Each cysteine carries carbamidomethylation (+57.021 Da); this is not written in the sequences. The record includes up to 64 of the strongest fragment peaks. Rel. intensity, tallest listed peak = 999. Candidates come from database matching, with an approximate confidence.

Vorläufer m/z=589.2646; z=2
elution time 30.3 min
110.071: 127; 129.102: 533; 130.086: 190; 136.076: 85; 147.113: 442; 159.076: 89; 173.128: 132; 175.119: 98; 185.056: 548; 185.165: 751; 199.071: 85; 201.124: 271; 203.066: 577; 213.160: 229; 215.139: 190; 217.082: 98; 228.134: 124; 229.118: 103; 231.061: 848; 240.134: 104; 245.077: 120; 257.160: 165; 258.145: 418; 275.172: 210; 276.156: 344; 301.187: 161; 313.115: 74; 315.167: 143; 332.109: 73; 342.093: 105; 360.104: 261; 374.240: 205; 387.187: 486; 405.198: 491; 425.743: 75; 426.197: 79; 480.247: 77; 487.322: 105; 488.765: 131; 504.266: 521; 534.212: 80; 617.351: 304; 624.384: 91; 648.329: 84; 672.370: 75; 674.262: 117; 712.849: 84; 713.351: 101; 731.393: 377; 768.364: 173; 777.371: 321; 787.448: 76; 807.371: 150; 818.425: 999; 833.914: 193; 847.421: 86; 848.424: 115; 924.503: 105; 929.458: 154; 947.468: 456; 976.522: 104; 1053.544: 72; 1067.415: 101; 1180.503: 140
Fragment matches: 818.425: y7, 231.061: b2, 203.066: a2, 129.102: y1-H2O, 504.266: y4, 405.198: y3, 387.187: y3-H2O, 947.468: y8, 147.113: y1, 258.145: y2-H2O, 731.393: y6, 276.156: y2, 617.351: y5, 201.124: internal-VE-CO, 360.104: b3, 130.086: y1-NH3, 929.458: y8-H2O, 315.167: internal-SNL, 228.134: internal-NL, 245.077: internal-DE, 674.262: b6, 342.093: b3-H2O, 229.118: internal-VE, 217.082: internal-ES, 199.071: internal-ES-H2O, 332.109: a3
Match: DDESNLVEEK
ID confidence: 0.99
Chemical formula: C47H76N12O23
Calculated monoisotopic mass: 1176.5146 Da
Precursor error: +0.0 ppm
Explained intensity: 60%
Cleavages seen: 8 of 9
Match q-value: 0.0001
Protein's organism: Mus musculus
Measured neutral mass: 1176.515 Da
Order not shown by the fragments: none
Apparently also in the isolation window: VLEENQEHYHIVQK, 3+, precursor 589.30. Ions: 213.160: b2, 275.172: y2, 374.240: y3, 487.322: y4, 624.384: y5, 713.351: b6, 787.448: y6, 924.503: y7, 1053.544: y8

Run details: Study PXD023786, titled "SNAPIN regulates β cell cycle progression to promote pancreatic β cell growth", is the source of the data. Material from Mus musculus was analysed. Digestion: trypsin. Fragmentation: HCD; instrument: Orbitrap Fusion Lumos.